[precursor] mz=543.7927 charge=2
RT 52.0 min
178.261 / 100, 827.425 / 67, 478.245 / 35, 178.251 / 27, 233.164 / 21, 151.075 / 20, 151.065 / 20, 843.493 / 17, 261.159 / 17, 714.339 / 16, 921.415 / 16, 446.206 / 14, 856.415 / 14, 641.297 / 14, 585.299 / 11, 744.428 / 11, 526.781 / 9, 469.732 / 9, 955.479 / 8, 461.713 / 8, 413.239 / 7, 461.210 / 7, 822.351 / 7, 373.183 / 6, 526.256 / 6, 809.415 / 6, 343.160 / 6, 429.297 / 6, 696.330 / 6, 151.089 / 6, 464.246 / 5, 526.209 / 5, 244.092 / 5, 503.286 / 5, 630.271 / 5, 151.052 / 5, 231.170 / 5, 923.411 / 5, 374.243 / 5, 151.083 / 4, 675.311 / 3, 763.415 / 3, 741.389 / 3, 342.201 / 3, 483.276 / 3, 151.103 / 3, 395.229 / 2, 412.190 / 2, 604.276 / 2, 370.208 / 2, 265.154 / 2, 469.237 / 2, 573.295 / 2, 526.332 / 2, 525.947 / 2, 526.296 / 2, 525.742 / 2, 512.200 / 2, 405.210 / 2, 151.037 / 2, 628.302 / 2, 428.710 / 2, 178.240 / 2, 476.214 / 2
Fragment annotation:
m/z 231.170: y2
m/z 244.092: b2
m/z 343.160: b3
m/z 413.239: y7-H2O^2+
m/z 428.710: b7^2+
m/z 469.237: b8-H2O^2+
m/z 469.732: b8-NH3^2+
m/z 478.245: b8^2+
m/z 628.302: b5
m/z 741.389: b6
m/z 744.428: y6
m/z 843.493: y7
m/z 856.415: b7
m/z 955.479: b8
Best candidate: NEVERLDVL
Assignment confidence: very strong, 99%
Modified residues: none
Formula: C46H79N13O17
Monoisotopic mass: 1085.5717 Da
Precursor mass error: -0.8 ppm
Bond coverage: 6 of 8
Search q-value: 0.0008
Protein's organism: Homo sapiens
Residues the ladder does not order: N1-E2, E4-R5

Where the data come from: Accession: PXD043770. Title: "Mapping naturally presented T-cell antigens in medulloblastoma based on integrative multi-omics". Derived from Homo sapiens. Recorded for this sample: material: brain tumor tissue; clinical group: medulloblastoma; extract: HLA class I immunoprecipitation (W6/32). The peptides under study were measured in the absence of a protease digestion step. The fragmentation method was CID, and the measurements were made on Orbitrap Fusion Lumos.